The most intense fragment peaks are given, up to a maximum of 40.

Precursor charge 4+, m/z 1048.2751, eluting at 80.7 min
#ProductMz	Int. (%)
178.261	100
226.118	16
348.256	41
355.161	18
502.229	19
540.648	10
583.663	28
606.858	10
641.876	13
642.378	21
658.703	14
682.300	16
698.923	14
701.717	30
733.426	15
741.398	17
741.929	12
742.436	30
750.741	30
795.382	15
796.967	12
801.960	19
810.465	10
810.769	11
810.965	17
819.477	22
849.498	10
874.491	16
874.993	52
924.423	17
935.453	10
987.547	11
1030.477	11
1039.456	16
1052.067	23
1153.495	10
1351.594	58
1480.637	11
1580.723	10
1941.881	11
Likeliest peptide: (+304.21)-K(+304.21)LC(+57.02)MAALSHQPQEFPTYVEPTNDEIC(+57.02)EAFR
Match confidence: 99%
Modifications: a TMTpro tag on the N-terminus, a TMTpro tag on K1, carbamidomethylation on C3 and carbamidomethylation on C26; Chemical formula: C172[13C]14H287N43[15N]4O56S3; Precursor error: +3.5 ppm; Explained intensity: 62%; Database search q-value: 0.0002; Protein's organism: Mus musculus; Order not shown by the fragments: K1-A5, P11-Q12, P15-V18, P20-T21, C26-R30
Peaks accounted for: 226.12 is int(QP); 355.16 is int(PQE); 502.23 is int(PQEF); 583.66 is b10+++; 606.86 is b5++; 642.38 is b6++; 658.70 is b12+++; 682.30 is y5; 698.92 is b7++; 701.72 is b13+++; 733.43 is b8-H2O++; 742.44 is b8++; 750.74 is b14+++; 795.38 is y6; 801.96 is b9-H2O++; 810.97 is b9++; 874.99 is b10++; 924.42 is y7; 987.55 is b12++; 1039.46 is y8; 1052.07 is b13++; 1153.50 is y9; 1351.59 is y11; 1480.64 is y12

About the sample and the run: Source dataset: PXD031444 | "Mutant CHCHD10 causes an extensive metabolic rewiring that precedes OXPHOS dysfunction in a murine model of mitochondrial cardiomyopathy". Taxon: Mus musculus. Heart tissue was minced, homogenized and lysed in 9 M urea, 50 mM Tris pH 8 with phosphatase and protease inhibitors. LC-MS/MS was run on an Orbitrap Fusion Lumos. Recorded for this sample: material: heart. Cleavage enzyme: trypsin. Mass spectrometer Orbitrap Fusion Lumos, fragmentation HCD.